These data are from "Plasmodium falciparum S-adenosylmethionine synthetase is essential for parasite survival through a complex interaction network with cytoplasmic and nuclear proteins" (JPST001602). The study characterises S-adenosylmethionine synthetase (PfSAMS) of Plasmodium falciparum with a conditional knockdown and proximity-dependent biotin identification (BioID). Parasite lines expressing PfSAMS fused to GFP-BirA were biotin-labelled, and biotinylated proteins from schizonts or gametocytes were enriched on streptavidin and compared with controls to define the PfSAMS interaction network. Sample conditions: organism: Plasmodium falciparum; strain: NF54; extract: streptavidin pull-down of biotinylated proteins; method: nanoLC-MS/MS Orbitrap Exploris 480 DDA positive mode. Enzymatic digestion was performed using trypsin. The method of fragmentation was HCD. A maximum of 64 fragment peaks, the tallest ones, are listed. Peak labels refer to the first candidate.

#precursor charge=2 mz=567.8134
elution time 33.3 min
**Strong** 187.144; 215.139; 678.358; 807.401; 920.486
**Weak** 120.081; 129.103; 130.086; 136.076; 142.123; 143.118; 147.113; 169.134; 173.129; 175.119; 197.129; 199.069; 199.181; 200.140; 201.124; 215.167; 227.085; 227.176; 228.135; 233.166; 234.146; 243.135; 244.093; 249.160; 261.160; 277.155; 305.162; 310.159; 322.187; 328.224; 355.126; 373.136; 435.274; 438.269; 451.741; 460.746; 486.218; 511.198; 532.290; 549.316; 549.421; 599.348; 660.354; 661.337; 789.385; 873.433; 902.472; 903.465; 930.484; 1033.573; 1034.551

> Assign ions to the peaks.
y1+ = 175.12, y2+ = 322.19, y3+ = 435.27, y4+ = 549.32, y5+ = 678.36, y6+ = 807.40, y7+ = 920.49, y7++ = 460.75, y8+ = 1033.57, b2+ = 215.14, b3+ = 328.22, y2-NH3+ = 305.16, y4-NH3+ = 532.29, y5-H2O+ = 660.35, y5-NH3+ = 661.34, y6-H2O+ = 789.39, y7-H2O+ = 902.47, y7-NH3+ = 903.47, y7-H2O++ = 451.74, b2-H2O+ = 197.13, a2+ = 187.14, internal LL-CO = 199.18, internal NL-CO = 200.14, internal LL = 227.18, internal NL = 228.14, internal LF-CO = 233.17, internal LE = 243.14, internal EN = 244.09, internal LF = 261.16, internal EEN-H2O = 355.13, internal EEN = 373.14, internal LEEN = 486.22, imm. F = 120.08

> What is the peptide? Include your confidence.
TLLEENLFR - almost certain, 99%

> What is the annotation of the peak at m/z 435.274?
What appears at m/z 435.274 is y3+, namely the last 3 residues (LFR), charge 1+.

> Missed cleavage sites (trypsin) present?
No, none.